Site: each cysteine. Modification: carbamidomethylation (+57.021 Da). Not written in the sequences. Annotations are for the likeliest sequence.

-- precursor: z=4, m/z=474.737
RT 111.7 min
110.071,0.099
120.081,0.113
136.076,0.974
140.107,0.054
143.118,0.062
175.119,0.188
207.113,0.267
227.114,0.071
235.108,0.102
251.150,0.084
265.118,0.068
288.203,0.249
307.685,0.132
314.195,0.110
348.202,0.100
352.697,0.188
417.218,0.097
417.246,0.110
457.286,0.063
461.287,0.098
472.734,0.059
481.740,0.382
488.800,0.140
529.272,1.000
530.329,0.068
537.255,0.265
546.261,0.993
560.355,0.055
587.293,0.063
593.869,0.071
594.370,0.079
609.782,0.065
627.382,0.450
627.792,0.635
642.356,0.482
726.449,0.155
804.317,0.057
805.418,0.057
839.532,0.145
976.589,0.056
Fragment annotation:
- y1 +R, 175.119
- y2 +L, 288.203
- y3 +E, 417.246
- y5 2+ +MR, 352.697
- y6 2+ +E, 417.218
- y7 2+ +E, 481.740
- y8 2+ +E, 546.261
- y9 2+ +Y, 627.792
- b5, 529.272
- b6 +L, 642.356
- b7 +Y, 805.418
- y7-H2O 2+, 472.734
- y8-H2O 2+, 537.255
- b2-NH3, 227.114
- Imm-Y, 136.076
Candidate: SRLGDLYEEEMRELR [99%]
Mods: none; Backbone bonds with an ion: 9 of 14; Organism: Homo sapiens; Precursor neutral mass: 1894.919 Da; Residues the ladder does not order: S1-D5, M11-R12
Likely co-fragmented peptide: YAPLHLVPLIER (3+, m/z 474.28): b2 235.108, y4 530.329, y5 627.382, y6 726.449, y7 839.532, y8 976.589

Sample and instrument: Species listed for the study: Escherichia coli and Homo sapiens. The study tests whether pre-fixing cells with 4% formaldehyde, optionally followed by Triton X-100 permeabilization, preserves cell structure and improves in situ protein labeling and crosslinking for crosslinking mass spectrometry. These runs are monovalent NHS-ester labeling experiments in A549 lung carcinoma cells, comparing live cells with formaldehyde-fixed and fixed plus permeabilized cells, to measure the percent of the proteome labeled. Recorded for this sample: strain: A549; material: cells; treatment: 4% formaldehyde fixation; dose: 1 mM labeling reagent; time: 30 min labeling; medium: Ham's F-12K with 10% FBS. Proteins were subjected to digestion with trypsin. The fragmentation method was HCD, and the measurements were made on Orbitrap Eclipse.